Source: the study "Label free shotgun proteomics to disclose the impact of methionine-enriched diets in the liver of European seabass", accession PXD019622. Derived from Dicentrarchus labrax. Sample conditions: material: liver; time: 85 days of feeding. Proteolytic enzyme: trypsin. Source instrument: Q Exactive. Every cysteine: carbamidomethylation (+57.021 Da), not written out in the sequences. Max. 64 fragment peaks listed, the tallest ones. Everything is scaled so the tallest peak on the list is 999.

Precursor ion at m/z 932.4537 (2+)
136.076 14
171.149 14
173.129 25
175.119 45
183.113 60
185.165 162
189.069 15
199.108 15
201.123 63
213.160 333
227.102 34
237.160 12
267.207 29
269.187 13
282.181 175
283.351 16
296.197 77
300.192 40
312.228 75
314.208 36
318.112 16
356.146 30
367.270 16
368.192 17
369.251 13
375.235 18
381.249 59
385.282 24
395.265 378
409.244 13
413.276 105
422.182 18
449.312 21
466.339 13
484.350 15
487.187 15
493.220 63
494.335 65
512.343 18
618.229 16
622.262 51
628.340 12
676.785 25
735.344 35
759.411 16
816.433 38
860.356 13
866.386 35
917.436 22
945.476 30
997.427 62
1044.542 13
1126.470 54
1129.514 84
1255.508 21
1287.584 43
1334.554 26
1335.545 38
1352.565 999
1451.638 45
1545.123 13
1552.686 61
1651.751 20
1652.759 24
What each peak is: 175.119 [y1 +R], 422.182 [y3 +CS], 493.220 [y4 +A], 622.262 [y5 +E], 735.344 [y6 +L], 866.386 [y7 +M], 997.427 [y8 +M], 1126.470 [y9 +E], 1255.508 [y10 +E], 1352.565 [y11 +P], 676.785 [y11++], 1451.638 [y12 +V], 1552.686 [y13 +T], 1651.751 [y14 +V], 213.160 [b2 +IV], 312.228 [b3 +V], 413.276 [b4 +T], 512.343 [b5 +V], 1334.554 [y11-H2O], 1335.545 [y11-NH3], 395.265 [b4-H2O], 494.335 [b5-H2O], 185.165 [a2], 385.282 [a4], 484.350 [a5], 173.129 [internal-VT-CO], 183.113 [internal-VT-H2O], 199.108 [internal-PE-CO], 201.123 [internal-VT], 227.102 [internal-PE], 282.181 [internal-VVT-H2O], 300.192 [internal-VVT], 356.146 [internal-PEE], 487.187 [internal-PEEM], 618.229 [internal-PEEMM], 1652.759 [y14 M+1]
Top candidate: IVVTVPEEMMLEACSR [0.99]
Modified residues: only the fixed ones | Chemical formula: C78H134N20O26S3 | Calculated monoisotopic mass: 1862.8940 Da | Precursor error: -0.6 ppm | Explained intensity: 82% | Bond coverage: 13 of 15 | From protein: Tyrosine aminotransferase (tat, A0A8P4GPP5) | Position in protein: 476-491 | Residues the ladder does not order: I1-V2, C14-S15